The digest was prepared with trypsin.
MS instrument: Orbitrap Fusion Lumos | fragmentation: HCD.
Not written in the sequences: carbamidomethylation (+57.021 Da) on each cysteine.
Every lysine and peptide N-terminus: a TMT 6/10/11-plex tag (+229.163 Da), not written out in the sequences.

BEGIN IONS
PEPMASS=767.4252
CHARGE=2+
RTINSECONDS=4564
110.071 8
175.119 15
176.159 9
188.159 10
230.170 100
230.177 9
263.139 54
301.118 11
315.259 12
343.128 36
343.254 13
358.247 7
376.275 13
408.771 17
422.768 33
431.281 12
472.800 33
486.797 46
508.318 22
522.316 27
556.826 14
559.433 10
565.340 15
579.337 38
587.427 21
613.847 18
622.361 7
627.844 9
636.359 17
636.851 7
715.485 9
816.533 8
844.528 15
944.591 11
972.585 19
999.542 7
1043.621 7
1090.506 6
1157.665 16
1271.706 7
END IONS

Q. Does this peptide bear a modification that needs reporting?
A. No, there is none to report.

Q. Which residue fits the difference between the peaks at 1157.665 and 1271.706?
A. The gap comes to 114.041. The residue that fits is asparagine (N), residue mass 114.043.

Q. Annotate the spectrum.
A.
- 230.170: cleaved tag
- 263.139: y2
- 486.797: b4^2
- 522.316: b5^2
- 559.433: a1
- 579.337: b6^2
- 587.427: b1
- 627.844: b7-NH3^2
- 636.359: b7^2
- 715.485: b2
- 816.533: a3
- 844.528: b3
- 944.591: a4
- 972.585: b4
- 1043.621: b5
- 1157.665: b6
- 1271.706: b7

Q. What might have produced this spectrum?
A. KQEQANNPF (0.99)

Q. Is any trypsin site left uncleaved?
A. Missed cleavage count: 1; located after K1.